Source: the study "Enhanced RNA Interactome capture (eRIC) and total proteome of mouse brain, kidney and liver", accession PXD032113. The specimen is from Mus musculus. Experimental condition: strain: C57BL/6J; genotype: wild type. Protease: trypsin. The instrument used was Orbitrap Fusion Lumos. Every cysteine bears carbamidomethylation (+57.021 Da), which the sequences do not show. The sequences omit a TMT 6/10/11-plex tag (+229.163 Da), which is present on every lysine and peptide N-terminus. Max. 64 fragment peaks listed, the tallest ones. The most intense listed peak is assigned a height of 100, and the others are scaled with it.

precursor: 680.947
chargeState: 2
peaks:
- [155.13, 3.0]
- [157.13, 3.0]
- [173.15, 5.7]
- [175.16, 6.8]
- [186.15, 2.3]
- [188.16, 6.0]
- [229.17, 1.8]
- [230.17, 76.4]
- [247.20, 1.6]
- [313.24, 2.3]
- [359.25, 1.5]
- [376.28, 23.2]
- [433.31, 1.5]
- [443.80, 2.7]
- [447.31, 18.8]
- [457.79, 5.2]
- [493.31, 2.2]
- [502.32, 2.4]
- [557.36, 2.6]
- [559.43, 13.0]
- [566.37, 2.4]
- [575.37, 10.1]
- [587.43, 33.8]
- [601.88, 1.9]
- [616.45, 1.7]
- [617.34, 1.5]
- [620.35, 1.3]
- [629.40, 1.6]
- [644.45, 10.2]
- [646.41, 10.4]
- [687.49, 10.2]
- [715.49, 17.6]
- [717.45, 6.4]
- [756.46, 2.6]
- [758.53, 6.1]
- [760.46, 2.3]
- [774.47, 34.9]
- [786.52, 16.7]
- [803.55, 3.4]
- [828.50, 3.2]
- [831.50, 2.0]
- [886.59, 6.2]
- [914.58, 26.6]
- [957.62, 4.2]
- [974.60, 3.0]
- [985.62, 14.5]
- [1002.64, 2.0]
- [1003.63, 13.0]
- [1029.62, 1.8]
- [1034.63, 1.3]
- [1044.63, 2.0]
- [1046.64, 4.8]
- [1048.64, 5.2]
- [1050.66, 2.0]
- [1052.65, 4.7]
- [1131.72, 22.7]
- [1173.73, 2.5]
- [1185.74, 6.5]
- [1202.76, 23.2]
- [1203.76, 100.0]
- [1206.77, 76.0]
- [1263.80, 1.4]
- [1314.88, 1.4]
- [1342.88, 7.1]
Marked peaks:
ion	m/z
whole tag	230.17
y(6)	774.47
b(1)	587.43
b(5)	914.58
y(1)	376.28
y(2)	447.31
b(3)	715.49
b(4)	786.52
b(6)	985.62
a(1)	559.43
y(4)	646.41
b(2)	644.45
a(3)	687.49
y(3)	575.37
y(5)	717.45
a(5)	886.59
a(4)	758.53
b(5) 2+	457.79
a(6)	957.62
y(3)-H2O	557.36
b(6) 2+	493.31
a(2)	616.45
y(1)-NH3	359.25
What it could be:
- KGAAQAK, probability 99%
Elemental formula: C52[13C]12H112N13[15N]3O15
Calculated mass: 1359.8807 Da
Cleavages seen: 6 of 6
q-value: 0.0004
Residues the ladder does not order: none